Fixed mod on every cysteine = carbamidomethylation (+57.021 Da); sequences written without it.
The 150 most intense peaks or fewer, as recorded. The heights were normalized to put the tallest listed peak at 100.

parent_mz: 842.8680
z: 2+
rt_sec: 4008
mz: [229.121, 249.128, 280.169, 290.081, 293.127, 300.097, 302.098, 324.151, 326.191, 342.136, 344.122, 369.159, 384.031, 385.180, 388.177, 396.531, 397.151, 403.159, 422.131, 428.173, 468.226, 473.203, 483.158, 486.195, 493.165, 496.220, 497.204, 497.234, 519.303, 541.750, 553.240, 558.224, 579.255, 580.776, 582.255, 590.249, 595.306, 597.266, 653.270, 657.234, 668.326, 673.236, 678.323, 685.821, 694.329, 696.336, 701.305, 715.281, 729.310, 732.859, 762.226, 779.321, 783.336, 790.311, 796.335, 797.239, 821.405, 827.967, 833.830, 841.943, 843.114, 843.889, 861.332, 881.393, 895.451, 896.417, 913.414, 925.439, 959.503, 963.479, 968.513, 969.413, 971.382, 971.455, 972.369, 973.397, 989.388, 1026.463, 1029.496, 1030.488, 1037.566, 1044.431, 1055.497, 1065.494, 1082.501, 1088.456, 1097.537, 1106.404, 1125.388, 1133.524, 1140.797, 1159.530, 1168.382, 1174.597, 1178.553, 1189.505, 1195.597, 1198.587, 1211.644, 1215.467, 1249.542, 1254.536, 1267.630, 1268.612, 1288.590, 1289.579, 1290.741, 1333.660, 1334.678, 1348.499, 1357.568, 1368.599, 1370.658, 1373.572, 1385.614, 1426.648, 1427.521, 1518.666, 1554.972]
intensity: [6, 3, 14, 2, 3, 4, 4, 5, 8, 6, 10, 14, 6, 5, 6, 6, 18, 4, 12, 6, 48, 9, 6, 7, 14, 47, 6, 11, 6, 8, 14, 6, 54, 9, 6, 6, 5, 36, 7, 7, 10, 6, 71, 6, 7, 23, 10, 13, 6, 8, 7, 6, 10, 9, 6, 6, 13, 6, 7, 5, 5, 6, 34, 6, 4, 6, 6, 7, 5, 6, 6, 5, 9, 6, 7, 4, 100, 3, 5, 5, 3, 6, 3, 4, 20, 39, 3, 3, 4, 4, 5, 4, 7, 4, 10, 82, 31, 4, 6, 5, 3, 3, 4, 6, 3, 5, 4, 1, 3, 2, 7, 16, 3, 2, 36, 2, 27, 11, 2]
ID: [-17.0265]-QGMPVTVQFGDEAGHE [secure]
Calculated monoisotopic mass: 1683.7199 Da
Bonds covered: 9 of 15
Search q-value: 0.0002
Protein's organism: Escherichia coli
Observed mass: 1683.721 Da
Residues the ladder does not order: Q1-M3, D11-A13, G14-E16
What each peak is:
y9 989.388
y11 1189.505
b7-18 678.323
b6-18 579.255
a5 468.226
b5 496.220
y10 1088.456
y13 1385.614
b6 597.266
y8 861.332
b7 696.336
b4 397.151
y13-17 1368.599
a4 369.159
y9-18 971.382
y9-17 972.369
y6 657.234
y9-18^2 486.195
b9 971.455
y3 342.136
b3 300.097
internal GDE 302.098
y12 1288.590
b12-18 1254.536

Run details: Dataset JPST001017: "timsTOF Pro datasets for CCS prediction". Organism of origin: Escherichia coli. Tryptic digest of Escherichia coli proteins was fractionated by strong cation exchange (SCX) StageTips and measured on a trapped ion mobility instrument. The data serve to test a model that predicts peptide collision cross section (CCS) values. Experimental condition: run type: fraction series; extract: tryptic digest, SCX StageTip fractionation; fraction: SCX fraction 2. Protease used: trypsin. Analysis was carried out on timsTOF Pro.